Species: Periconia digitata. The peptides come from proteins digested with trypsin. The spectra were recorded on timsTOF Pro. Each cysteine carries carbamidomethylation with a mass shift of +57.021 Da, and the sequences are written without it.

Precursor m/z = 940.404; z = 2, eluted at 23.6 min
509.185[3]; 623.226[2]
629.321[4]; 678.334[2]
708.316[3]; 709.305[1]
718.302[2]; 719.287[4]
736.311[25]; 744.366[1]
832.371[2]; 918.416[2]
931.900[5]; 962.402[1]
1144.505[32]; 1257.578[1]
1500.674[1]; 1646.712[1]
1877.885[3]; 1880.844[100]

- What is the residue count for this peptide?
  Length: 16 residues.

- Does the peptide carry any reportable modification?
  No modifications to list.

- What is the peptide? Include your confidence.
  SEYENLPESSDPDEIR
Probability correct: 99%

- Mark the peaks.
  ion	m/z
b(4)	509.185
b(5)	623.226
y(5)	629.321
a(6)	708.316
b(6)-H2O	718.302
b(6)-NH3	719.287
b(6)	736.311
y(14)++	832.371
y(8)	918.416
precursor-NH3++	931.900
b(8)	962.402
y(10)	1144.505
y(11)	1257.578
y(13)	1500.674
y(14)-NH3	1646.712

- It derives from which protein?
  Uncharacterized protein (PDIGIT_LOCUS276, A0A9W4XCY7), residues 107 to 122.

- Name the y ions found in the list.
  y5, y8, y10, y11, y13 and y14.

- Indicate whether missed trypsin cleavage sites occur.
  Missed sites: 0.